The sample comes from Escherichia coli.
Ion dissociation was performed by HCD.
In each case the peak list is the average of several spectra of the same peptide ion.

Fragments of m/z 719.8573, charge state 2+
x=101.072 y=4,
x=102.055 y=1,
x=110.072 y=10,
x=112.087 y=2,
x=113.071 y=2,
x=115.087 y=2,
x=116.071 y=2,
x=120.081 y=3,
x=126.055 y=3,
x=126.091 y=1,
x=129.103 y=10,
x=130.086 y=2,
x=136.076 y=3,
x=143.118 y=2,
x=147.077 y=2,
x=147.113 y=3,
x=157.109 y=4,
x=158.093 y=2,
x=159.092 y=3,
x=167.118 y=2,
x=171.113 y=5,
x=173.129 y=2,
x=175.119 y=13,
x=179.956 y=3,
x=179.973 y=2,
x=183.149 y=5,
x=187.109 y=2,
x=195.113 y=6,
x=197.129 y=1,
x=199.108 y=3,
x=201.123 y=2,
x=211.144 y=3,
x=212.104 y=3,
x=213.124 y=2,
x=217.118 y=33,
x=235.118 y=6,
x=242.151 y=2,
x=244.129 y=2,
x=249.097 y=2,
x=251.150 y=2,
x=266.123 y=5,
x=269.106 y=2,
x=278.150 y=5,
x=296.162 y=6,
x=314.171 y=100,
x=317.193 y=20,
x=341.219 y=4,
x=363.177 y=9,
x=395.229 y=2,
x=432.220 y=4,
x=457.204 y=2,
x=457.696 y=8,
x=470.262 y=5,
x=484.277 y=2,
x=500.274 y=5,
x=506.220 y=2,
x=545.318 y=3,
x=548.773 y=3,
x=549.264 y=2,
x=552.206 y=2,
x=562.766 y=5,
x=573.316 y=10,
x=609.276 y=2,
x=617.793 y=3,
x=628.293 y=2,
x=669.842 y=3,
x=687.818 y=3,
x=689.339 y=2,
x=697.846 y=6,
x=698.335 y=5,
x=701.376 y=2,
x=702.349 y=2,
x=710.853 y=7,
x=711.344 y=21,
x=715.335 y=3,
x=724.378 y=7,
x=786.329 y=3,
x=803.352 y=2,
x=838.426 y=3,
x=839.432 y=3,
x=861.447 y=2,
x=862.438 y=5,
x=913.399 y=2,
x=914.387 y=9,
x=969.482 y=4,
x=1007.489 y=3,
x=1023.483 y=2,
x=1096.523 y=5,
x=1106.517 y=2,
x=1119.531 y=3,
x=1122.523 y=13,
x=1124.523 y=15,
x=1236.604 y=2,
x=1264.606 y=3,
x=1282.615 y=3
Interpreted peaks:
ion	m/z
y1+ +R	175.119
y3+ +AA	317.193
y4+ +D	432.220
y7+ +PGE	715.335
y11+	1119.531
y12+ +Y	1282.615
b6+	724.378
b9+ +PGE	1007.489
b10+ +D	1122.523
b12+ +AA	1264.606
y1-H2O+	157.109
y1-NH3+	158.093
a12+	1236.604
parent-H2O++	710.853
parent-NH3++	711.344
imm E	102.055
imm R-NH3	112.087
imm F	120.081
imm Y	136.076
Rank 1: RYFGVTPGEDAAR (99%)
Modified residues: none; Monoisotopic mass: 1437.7001 Da; Explained intensity: 23%; Bonds covered: 6 of 12; Protein: HTH-type transcriptional regulator YqhC (yqhC, Q46855); Location: 299-311; Organism: Escherichia coli